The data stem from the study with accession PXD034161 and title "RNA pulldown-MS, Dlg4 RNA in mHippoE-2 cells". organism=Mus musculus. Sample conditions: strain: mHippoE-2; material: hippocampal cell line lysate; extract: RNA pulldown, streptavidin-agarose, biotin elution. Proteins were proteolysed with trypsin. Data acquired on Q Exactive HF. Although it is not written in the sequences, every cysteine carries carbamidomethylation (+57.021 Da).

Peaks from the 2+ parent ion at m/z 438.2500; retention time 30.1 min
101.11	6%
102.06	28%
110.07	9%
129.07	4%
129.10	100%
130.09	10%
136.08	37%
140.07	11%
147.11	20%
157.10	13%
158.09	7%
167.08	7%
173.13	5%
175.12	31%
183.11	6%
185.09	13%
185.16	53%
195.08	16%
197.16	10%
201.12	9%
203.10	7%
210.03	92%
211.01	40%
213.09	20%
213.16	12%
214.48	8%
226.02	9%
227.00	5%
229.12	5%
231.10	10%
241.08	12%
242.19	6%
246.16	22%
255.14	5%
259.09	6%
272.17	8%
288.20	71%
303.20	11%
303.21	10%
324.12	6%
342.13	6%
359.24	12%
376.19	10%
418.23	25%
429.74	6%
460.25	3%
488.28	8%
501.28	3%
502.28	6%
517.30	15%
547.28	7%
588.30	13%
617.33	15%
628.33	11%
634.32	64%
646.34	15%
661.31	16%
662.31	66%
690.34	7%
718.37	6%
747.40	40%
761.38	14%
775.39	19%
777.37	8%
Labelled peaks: 175.12 = y1 +R, 288.20 = y2 +L, 460.25 = y4 +GD, 547.28 = y5 +S, 634.32 = y6 +S, 747.40 = y7 +L, 242.19 = b2 +KL, 588.30 = b6, 158.09 = y1-NH3, 101.11 = a1, 429.74 = parent-NH3^2+
Putative peptide: KLSSGDLR [near certain]
PTMs: none
Error: -2.0 ppm
Bonds covered: 6 of 7
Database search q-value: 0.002
Source protein: Pleckstrin homology-like domain family B member 1 (Phldb1, Q6PDH0)
Residues: 563-570
Organism: Mus musculus
Neutral mass: 874.485 Da
Residues whose order the peaks leave open: G5-D6